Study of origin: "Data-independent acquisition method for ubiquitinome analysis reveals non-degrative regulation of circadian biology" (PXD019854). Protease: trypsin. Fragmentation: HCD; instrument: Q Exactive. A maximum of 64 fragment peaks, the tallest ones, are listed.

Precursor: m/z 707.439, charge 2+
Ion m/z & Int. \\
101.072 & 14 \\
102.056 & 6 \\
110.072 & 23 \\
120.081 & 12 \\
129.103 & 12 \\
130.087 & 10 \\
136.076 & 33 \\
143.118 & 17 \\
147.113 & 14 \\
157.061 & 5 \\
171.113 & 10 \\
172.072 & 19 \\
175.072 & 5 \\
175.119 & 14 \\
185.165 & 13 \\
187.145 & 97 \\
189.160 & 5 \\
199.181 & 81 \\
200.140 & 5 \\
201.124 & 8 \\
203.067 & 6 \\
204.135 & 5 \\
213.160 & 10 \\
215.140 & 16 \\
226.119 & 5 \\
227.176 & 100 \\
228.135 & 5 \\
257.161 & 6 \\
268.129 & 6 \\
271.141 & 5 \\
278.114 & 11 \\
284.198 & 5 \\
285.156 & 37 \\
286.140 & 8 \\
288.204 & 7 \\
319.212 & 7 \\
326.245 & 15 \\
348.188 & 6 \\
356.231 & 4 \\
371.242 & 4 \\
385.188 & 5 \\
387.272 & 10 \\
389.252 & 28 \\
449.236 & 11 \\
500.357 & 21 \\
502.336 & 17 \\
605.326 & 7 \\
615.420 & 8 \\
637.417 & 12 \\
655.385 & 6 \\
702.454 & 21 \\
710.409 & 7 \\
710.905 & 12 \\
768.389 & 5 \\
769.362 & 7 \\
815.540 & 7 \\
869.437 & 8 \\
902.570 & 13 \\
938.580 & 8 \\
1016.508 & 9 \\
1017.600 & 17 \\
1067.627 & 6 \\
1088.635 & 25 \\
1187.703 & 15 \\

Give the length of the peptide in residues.
A total of 12 residues.

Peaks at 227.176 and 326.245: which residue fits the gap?
A gap of 99.069 fits valine (V), residue mass 99.068.

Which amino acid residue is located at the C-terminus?
Lysine (K).

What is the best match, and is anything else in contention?
ILVADSLSLLK(gg)K (99%)

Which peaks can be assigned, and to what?
m/z 147.113: y1
m/z 389.252: y2
m/z 502.336: y3
m/z 615.420: y4
m/z 702.454: y5
m/z 815.540: y6
m/z 902.570: y7
m/z 1017.600: y8
m/z 1088.635: y9
m/z 1187.703: y10
m/z 227.176: b2
m/z 326.245: b3
m/z 129.103: y1-H2O
m/z 130.087: y1-NH3
m/z 371.242: y2-H2O
m/z 199.181: a2
m/z 284.198: internal LVA
m/z 286.140: internal VAD

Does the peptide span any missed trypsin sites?
No, none.

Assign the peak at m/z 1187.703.
m/z 1187.703 is identified as y10, representing the last 10 residues (VADSLSLLKK), charge 1+.